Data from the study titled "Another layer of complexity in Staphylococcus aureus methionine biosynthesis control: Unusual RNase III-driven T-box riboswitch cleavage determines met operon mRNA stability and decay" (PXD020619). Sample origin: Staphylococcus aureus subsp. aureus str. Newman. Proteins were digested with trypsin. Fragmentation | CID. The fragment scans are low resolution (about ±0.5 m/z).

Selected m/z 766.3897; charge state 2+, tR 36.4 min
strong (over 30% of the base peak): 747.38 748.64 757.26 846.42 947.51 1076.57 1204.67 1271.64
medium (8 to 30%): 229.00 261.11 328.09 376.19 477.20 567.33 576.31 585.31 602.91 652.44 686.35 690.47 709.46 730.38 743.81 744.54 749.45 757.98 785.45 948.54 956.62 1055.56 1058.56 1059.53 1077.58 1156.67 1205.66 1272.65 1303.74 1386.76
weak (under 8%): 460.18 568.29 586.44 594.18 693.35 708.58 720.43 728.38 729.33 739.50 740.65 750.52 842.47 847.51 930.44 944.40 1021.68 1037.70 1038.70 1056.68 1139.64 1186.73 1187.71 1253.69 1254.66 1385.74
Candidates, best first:
1. [Carbamidomethyl]-GNVKETVGNVTDNK (0.90)
Calculated mass: 1530.7638 Da | Intensity explained: 83% | Bonds covered: 13 of 13 | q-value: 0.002 | Residues whose order the peaks leave open: none
Peak annotations:
y7	747.38
y10	1076.57
b12	1271.64
y9	947.51
y11	1204.67
p-18^2	757.26
y8	846.42
y4	477.20
b5	585.31
y12^2	652.44
y11^2	602.91
y2	261.11
b10	1055.56
y10 13C	1077.58
b3	328.09
b7	785.45
y10-18	1058.56
y6	690.47
y9 13C	948.54
b12 13C	1272.65
b6	686.35
y5	576.31
b2	229.00
y11 13C	1205.66
b5-18	567.33
y12	1303.74
y3	376.19
b9	956.62
y7-17	730.38
b11	1156.67
y13^2	709.46
b12-18	1253.69
y8 13C	847.51
b10-18	1037.70
b13	1385.74
y9-17	930.44
b13^2	693.35
b10-18 13C	1038.70
b11-17	1139.64
b8	842.47
b5 13C	586.44
y11-17	1187.71
b10 13C	1056.68
y11-18	1186.73
y4-17	460.18